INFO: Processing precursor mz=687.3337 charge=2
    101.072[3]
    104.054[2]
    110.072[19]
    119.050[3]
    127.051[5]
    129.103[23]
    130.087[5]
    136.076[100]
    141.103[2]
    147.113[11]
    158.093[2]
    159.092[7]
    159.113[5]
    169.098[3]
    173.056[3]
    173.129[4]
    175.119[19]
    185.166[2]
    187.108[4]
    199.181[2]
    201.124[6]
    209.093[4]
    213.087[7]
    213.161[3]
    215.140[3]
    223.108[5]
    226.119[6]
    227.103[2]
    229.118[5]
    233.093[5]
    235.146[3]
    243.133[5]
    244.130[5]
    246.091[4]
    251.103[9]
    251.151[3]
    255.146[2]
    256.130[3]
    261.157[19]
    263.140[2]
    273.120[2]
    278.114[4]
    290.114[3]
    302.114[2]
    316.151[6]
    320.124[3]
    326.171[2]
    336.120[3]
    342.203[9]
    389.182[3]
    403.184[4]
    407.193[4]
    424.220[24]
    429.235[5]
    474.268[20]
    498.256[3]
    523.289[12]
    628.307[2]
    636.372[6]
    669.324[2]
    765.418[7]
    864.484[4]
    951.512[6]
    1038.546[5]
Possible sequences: {"GDYSSVEIVYNK": "near certain"}
Modifications: none
Formula: C61H92N14O22
Calculated monoisotopic mass: 1372.6511 Da
Organism: Neurospora crassa
Neutral mass: 1372.653 Da
Order not fixed by the main ion series: G1-D2
Assigned peaks:
    101.072[3] "?"
    104.054[2] "?"
    110.072[19] "?"
    119.050[3] "?"
    127.051[5] "?"
    129.103[23] "y1-H2O"
    130.087[5] "y1-NH3"
    136.076[100] "imm. Y"
    141.103[2] "?"
    147.113[11] "y1"
    158.093[2] "?"
    159.092[7] "?"
    159.113[5] "int. SV-CO"
    169.098[3] "int. SV-H2O"
    173.056[3] "b2"
    173.129[4] "?"
    175.119[19] "?"
    185.166[2] "int. IV-CO"
    187.108[4] "int. SV"
    199.181[2] "?"
    201.124[6] "int. VE-CO"
    209.093[4] "?"
    213.087[7] "?"
    213.161[3] "int. IV"
    215.140[3] "int. EI-CO"
    223.108[5] "int. YS-CO"
    226.119[6] "?"
    227.103[2] "?"
    229.118[5] "int. VE"
    233.093[5] "int. YS-H2O"
    235.146[3] "int. VY-CO"
    243.133[5] "int. EI"
    244.130[5] "y2-NH3"
    246.091[4] "?"
    251.103[9] "int. YS"
    251.151[3] "?"
    255.146[2] "?"
    256.130[3] "?"
    261.157[19] "y2"
    263.140[2] "int. VY"
    273.120[2] "?"
    278.114[4] "int. YN"
    290.114[3] "?"
    302.114[2] "?"
    316.151[6] "int. SVE"
    320.124[3] "?"
    326.171[2] "?"
    336.120[3] "b3"
    342.203[9] "int. VEI"
    389.182[3] "?"
    403.184[4] "int. SSVE"
    407.193[4] "y3-NH3"
    424.220[24] "y3"
    429.235[5] "int. SVEI"
    474.268[20] "?"
    498.256[3] "?"
    523.289[12] "y4"
    628.307[2] "?"
    636.372[6] "y5"
    669.324[2] "?"
    765.418[7] "y6"
    864.484[4] "y7"
    951.512[6] "y8"
    1038.546[5] "y9"

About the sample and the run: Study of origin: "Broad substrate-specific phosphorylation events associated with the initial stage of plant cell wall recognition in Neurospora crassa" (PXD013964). The sample originates from Neurospora crassa. Experimental condition: strain: FGSC 2489; genotype: wild type; medium: Vogel's salts, pre-grown on 2% sucrose; treatment: D-xylose; dose: 2 mM; time: 2 minute. The protease here was trypsin. Mass spectrometer: Q Exactive.